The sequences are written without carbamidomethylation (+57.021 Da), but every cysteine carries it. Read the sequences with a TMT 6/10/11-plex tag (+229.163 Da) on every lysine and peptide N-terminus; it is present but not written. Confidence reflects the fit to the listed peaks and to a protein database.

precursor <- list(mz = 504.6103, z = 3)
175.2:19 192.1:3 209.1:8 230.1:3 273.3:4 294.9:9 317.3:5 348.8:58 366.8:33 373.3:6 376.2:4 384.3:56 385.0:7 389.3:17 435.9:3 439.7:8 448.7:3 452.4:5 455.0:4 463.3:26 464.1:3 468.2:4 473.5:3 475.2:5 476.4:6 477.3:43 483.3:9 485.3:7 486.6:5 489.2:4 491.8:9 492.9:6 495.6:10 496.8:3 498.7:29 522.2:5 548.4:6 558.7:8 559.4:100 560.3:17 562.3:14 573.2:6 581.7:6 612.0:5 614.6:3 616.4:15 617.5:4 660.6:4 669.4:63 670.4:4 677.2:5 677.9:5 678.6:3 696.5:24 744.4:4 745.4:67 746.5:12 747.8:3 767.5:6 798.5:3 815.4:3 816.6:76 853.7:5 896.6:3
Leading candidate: SWLEAHGIVDR
Assignment confidence: very strong, 99%
Not ruled out: n/a
Modified residues: only the fixed ones; Formula: C65[13C]4H107N18[15N]O19; Theoretical neutral mass: 1510.8095 Da; Backbone bonds with an ion: 8 of 10; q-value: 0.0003
Annotation: 175.2 = y1, 389.3 = y3, 559.4 = y5, 696.5 = y6, 348.8 = y6 2+, 767.5 = y7, 384.3 = y7 2+, 896.6 = y8, 317.3 = b1, 616.4 = b3, 745.4 = b4, 816.6 = b5, 477.3 = b6 2+, 562.3 = b8 2+, 612.0 = b9 2+, 669.4 = b10 2+, 439.7 = y8-H2O 2+, 798.5 = b5-H2O, 498.7 = parent-H2O 3+, 560.3 = y5 iso1, 617.5 = b3 iso1, 746.5 = b4 iso1

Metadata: Organism: Paratrimastix pyriformis. Sample details: material: cells; tmt channels: differential centrifugation subcellular fractions (LOPIT). The peptides come from proteins digested with trypsin. For these measurements the instrument was Orbitrap Fusion and fragmentation was done by CID. MS2 resolution: low (0.5 m/z tolerance).